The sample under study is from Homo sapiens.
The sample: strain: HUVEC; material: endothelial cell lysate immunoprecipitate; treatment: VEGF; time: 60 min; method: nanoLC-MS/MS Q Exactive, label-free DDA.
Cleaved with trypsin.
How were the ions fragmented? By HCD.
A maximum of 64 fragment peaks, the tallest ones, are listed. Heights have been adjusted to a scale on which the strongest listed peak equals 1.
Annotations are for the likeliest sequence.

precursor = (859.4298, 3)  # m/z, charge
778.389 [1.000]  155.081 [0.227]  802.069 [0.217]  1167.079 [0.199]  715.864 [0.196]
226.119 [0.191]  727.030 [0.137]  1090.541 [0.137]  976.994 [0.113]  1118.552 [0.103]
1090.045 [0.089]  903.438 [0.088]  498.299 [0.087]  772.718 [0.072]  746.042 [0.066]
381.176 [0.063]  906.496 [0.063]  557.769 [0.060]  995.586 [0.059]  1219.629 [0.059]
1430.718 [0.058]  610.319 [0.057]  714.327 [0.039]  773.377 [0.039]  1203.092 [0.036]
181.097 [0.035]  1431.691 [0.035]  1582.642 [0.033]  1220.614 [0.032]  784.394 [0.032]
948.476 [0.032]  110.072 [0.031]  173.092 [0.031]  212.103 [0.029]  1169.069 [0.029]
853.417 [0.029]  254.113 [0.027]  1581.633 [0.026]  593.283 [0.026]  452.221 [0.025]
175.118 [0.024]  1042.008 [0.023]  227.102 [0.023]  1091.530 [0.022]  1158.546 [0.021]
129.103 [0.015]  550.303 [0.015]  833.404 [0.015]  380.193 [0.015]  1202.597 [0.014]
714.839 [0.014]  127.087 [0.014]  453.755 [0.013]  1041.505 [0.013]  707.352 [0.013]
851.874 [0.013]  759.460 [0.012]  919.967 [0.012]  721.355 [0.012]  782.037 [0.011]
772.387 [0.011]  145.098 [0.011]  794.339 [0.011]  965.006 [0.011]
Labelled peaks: y1 (175.118); y8 (906.496); y8^2 (453.755); y11 (1219.629); y11^2 (610.319); y13 (1430.718); y13^2 (715.864); y14^2 (784.394); y17^2 (919.967); y18^2 (948.476); y19^2 (976.994); y20^2 (1041.505); y21^2 (1090.045); y22^2 (1118.552); y23^2 (1167.079); y24^2 (1202.597); y24^3 (802.069); b2 (173.092); b17^2 (778.389); y13-17^2 (707.352); b2-18 (155.081); b3-18 (226.119); b5-18 (380.193); a2 (145.098); precursor-18^3 (853.417); internal PN (212.103); internal PE (227.102); internal PGPE (381.176); immonium H (110.072); y20^2+i (1042.008); y21^2+i (1090.541); y24^2+i (1203.092)
Candidates, best first: {"ATAPGPEGGGTLHPNPTDKTSSIQSR": "99%"}
Modified residues: none
Molecular formula: C107H174N34O40
Calculated monoisotopic mass: 2575.2627 Da
Error: +1.9 ppm
Cleavages seen: 14 of 25
Stretches of unproven order: A1-T2, G10-L12, P14-N15, P16-T17, K19-S25